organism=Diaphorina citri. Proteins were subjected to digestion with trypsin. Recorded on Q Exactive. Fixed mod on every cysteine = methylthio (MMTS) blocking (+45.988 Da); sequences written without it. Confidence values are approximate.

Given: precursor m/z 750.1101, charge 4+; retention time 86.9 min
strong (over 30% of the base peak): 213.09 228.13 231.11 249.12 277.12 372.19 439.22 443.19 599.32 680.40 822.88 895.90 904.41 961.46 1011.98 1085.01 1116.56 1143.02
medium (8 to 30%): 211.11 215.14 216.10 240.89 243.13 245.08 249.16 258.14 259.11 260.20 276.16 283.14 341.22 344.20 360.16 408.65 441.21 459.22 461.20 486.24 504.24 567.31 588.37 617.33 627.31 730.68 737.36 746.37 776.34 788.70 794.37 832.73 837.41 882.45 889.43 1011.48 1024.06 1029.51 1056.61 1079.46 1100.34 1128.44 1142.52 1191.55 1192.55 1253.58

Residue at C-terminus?
The residue is lysine (K).

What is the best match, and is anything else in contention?
EFLNLPDFTIYFEDHSFSDIKYEK
Estimated confidence: high, 99%
Other candidates: none in contention

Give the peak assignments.
ion	m/z
y3-H2O++	211.11
internal PD	213.09
internal TI	215.14
internal LN	228.13
internal ED	245.08
a2	249.12
y2-H2O	258.14
b2-H2O	259.11
y2	276.16
b2	277.12
internal LNL	341.22
internal PDF	360.16
b3-H2O	372.19
y3	439.22
internal PDFT	461.20
b4-H2O	486.24
b4	504.24
y4	567.31
b5-H2O	599.32
b5	617.33
y10++	627.31
y5	680.40
y19+++	794.37
y13++	822.88
y7	882.45
y14-NH3++	895.90
y14++	904.41
y16++	1011.48
y16++ 13C	1011.98
y17++	1085.01
y9	1116.56
y18++	1142.52
y18++ 13C	1143.02

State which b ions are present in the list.
b2, b4 and b5.

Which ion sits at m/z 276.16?
m/z 276.16 is due to y2, that is, the last 2 residues (EK), charge 1+.